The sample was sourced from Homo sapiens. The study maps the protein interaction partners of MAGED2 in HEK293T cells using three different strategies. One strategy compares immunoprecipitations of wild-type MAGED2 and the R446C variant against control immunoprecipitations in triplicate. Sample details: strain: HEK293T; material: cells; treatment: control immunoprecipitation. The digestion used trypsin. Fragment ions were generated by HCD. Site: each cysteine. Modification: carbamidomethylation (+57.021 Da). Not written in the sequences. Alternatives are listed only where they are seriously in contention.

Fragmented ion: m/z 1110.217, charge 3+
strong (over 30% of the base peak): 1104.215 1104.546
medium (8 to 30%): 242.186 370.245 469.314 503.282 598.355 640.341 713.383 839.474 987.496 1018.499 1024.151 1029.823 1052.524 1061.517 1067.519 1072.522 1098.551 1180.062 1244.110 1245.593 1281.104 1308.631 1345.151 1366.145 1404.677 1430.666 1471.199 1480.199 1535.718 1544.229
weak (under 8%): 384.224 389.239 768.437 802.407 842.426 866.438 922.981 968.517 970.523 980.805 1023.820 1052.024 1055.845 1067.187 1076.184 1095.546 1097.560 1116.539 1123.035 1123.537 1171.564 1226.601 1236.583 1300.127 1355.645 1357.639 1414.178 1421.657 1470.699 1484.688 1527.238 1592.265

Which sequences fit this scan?
1) LKQVEDEKNSFREQLEEEEEAKHNLEK [99%]

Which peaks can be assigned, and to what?
y3: 389.239
y4: 503.282
y5: 640.341
y6: 768.437
y7: 839.474
y8: 968.517
y9: 1097.560
y10: 1226.601
y11: 1355.645
y12: 1484.688
y18^2: 1123.035
y19^2: 1180.062
y20^2: 1244.110
y21^2: 1308.631
y22^2: 1366.145
y23^2: 1430.666
y24^2: 1480.199
y25^2: 1544.229
y25^3: 1029.823
y26^3: 1072.522
b2: 242.186
b3: 370.245
b4: 469.314
b5: 598.355
b6: 713.383
b7: 842.426
b8: 970.523
b13^2: 802.407
b14^2: 866.438
b15^2: 922.981
b16^2: 987.496
b17^2: 1052.024
b18^2: 1116.539
b20^2: 1245.593
b21^2: 1281.104
b22^2: 1345.151
b24^2: 1470.699
b25^2: 1527.238
y21-NH3^2: 1300.127
y22-NH3^2: 1357.639
y23-H2O^2: 1421.657
y24-H2O^2: 1471.199
y25-NH3^2: 1535.718
b20-H2O^2: 1236.583
b23-H2O^2: 1404.677
parent-H2O^3: 1104.215
parent-NH3^3: 1104.546
b17^2 M+1: 1052.524
y18^2 M+1: 1123.537